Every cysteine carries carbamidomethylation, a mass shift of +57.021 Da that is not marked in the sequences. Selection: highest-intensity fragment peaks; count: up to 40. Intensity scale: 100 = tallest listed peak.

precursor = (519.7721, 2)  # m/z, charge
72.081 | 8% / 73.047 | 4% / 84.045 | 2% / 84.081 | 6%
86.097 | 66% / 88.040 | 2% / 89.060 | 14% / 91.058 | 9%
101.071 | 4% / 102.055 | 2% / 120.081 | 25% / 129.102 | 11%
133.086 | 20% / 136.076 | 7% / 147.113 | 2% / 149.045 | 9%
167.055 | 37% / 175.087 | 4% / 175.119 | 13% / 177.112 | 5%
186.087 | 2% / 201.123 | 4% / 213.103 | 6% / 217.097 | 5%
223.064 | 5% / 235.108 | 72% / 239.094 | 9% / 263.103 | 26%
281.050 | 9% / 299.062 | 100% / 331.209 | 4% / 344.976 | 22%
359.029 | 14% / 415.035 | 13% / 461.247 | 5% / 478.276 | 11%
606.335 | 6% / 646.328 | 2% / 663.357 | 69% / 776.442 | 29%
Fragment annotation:
- y1 +R, 175.119
- y3 +GV, 331.209
- y4 +F, 478.276
- y5 +Q, 606.335
- y6 +G, 663.357
- y7 +I, 776.442
- b2 +DF, 263.103
- y4-17, 461.247
- y6-17, 646.328
- a1, 88.040
- a2, 235.108
- internal GQ, 186.087
- imm. V, 72.081
- imm. Q-17, 84.045
- imm. L/I, 86.097
- imm. Q, 101.071
- imm. F, 120.081
Assignment: DFIGQFGVR
ID confidence: near certain
Formula: C48H71N13O13
Monoisotopic mass: 1037.5294 Da
Precursor mass error: +0.2 ppm
Explained intensity: 52%
Cleavages seen: 6 of 8
Source protein: VWFD domain-containing protein (DPMN_105036, A0A9D4H8U5)
Position in protein: 1840-1848
Precursor neutral mass: 1037.530 Da

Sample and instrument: The sample was taken from Dreissena polymorpha. Digestion protease: trypsin. Data were collected on Q Exactive.